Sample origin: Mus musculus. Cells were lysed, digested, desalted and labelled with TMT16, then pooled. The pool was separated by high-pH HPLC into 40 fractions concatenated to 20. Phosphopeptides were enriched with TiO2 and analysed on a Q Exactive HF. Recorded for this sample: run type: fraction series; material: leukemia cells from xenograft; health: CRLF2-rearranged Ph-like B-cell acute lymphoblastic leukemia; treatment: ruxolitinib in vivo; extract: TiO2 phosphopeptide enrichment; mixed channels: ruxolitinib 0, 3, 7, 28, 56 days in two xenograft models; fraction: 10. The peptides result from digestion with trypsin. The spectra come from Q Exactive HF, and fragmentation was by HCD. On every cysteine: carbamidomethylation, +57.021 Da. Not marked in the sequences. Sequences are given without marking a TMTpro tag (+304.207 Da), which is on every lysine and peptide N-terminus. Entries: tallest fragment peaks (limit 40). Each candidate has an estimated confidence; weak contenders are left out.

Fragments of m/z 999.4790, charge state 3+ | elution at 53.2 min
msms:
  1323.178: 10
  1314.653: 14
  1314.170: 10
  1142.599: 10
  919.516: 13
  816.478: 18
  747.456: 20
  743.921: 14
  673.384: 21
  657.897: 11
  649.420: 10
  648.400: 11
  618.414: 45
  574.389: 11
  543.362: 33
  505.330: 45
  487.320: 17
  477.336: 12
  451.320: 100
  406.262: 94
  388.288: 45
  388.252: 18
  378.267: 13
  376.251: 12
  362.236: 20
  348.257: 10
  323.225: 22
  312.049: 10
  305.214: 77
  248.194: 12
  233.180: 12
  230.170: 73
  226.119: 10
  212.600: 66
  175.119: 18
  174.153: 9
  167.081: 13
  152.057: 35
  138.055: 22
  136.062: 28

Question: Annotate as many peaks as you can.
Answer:
- 305.214: cleaved tag
- 378.267: a_1
- 406.262: b_1
- 451.320: y_1
- 477.336: a_2
- 487.320: b_2-H2O
- 505.330: b_2
- 543.362: y_4²⁺
- 618.414: b_3
- 657.897: y_6²⁺
- 743.921: y_8²⁺
- 747.456: b_4
- 816.478: b_5-H3PO4

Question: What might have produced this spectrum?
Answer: TVLES[Phospho]GGET[Phospho]GDGDNDTTKK (99%)

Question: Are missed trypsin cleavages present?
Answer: 1 left uncut: after K18.

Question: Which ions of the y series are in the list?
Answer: y1, y4, y6 and y8.

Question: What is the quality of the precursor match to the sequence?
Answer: Taking 999.4821 as the calculated m/z, the error equals -3.1 ppm.

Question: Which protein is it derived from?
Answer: H/ACA ribonucleoprotein complex subunit DKC1 (Dkc1, Q9ESX5), residues 477 to 495.